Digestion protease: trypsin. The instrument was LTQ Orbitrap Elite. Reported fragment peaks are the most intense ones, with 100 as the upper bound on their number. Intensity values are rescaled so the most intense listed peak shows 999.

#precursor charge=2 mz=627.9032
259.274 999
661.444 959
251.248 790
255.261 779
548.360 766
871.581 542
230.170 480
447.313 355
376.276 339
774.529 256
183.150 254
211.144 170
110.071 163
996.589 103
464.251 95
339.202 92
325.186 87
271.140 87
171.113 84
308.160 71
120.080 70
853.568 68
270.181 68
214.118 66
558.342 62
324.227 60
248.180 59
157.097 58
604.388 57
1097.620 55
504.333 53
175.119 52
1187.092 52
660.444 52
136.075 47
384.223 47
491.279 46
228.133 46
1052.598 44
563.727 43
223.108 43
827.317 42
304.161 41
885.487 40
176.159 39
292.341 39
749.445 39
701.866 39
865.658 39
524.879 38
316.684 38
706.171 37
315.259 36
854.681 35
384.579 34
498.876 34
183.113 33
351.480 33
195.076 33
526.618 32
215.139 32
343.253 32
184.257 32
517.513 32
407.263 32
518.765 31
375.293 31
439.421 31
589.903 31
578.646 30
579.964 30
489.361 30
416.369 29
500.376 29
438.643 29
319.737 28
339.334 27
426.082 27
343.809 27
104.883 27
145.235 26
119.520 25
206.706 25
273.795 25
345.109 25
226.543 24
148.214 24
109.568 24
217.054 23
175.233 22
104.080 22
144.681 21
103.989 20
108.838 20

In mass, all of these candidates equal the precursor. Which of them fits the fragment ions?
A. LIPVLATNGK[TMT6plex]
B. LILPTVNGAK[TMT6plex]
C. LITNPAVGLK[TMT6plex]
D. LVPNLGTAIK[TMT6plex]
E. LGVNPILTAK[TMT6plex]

Candidate E.

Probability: 0.99
Annotation:
| m/z | ion |
|---|---|
| 376.276 | y1 |
| 447.313 | y2 |
| 548.360 | y3 |
| 661.444 | y4 |
| 774.529 | y5 |
| 871.581 | y6 |
| 171.113 | b2 |
| 270.181 | b3 |
| 384.223 | b4 |
| 853.568 | y6-H2O |
| 464.251 | b5-NH3 |
| 271.140 | internal GVN |
| 324.227 | internal PIL |
| 325.186 | internal NPI |
| 230.170 | tag ion |